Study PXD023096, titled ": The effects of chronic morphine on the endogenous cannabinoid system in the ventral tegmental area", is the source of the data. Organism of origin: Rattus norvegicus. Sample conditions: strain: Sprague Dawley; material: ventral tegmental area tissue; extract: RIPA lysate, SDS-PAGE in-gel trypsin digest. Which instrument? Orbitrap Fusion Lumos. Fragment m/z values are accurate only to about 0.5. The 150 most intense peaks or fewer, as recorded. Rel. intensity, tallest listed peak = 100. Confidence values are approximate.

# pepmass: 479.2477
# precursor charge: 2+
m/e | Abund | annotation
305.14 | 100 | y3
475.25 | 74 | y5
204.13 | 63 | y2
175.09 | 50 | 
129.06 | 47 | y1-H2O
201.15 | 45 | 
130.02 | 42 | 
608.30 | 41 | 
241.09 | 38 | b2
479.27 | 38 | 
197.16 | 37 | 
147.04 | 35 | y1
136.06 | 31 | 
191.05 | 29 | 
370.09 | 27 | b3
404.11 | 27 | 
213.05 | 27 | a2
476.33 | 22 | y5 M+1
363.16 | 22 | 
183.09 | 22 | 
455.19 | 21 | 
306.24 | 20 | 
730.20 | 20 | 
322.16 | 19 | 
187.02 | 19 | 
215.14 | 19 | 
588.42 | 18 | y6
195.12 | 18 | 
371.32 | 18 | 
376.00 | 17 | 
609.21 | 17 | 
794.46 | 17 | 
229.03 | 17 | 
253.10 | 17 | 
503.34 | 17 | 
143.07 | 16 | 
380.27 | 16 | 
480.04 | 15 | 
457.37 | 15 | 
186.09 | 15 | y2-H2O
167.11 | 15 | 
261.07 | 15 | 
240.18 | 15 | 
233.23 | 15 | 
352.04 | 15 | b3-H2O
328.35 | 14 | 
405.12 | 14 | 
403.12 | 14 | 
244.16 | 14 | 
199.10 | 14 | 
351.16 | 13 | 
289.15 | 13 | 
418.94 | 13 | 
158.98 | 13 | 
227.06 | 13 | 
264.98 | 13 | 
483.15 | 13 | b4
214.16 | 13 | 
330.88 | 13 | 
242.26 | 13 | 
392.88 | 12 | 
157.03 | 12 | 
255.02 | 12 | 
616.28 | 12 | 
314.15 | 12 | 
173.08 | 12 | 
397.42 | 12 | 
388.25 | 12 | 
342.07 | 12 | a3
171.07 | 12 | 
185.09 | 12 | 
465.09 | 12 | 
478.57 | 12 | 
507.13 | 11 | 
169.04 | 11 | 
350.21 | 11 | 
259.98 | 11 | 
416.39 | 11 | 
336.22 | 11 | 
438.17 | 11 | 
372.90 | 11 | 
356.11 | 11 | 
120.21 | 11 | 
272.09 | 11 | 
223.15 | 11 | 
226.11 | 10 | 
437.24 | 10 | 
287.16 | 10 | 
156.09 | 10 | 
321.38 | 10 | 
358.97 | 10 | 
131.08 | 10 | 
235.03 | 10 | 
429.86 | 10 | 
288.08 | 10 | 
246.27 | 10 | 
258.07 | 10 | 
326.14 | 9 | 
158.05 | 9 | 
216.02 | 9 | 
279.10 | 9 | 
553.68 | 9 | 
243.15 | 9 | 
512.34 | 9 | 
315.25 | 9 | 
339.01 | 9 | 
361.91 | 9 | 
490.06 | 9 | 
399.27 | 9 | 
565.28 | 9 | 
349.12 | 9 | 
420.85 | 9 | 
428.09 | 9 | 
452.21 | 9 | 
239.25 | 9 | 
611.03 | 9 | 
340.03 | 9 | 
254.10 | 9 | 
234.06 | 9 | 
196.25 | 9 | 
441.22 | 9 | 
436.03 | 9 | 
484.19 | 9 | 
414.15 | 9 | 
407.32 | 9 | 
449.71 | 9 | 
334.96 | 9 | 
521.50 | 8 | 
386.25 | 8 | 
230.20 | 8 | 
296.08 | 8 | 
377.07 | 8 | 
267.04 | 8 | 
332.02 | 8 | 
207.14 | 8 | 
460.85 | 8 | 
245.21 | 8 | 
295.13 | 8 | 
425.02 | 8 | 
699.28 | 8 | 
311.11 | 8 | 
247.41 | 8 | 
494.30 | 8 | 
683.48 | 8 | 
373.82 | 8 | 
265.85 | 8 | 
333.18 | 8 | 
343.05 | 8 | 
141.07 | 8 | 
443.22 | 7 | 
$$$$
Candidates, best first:
1. [-17.0265]-QEEIAVTGK: 99%
PTMs: cyclisation to pyroglutamate on the N-terminus | Molecular formula: C41H68N10O16 | Precursor error: -0.7 ppm | Cleavages seen: 6 of 8 | Protein: Deubiquitinating protein VCPIP1 (Vcpip1, Q8CF97) | Species: Rattus norvegicus | Order not fixed by the main ion series: Q1-E2, A5-V6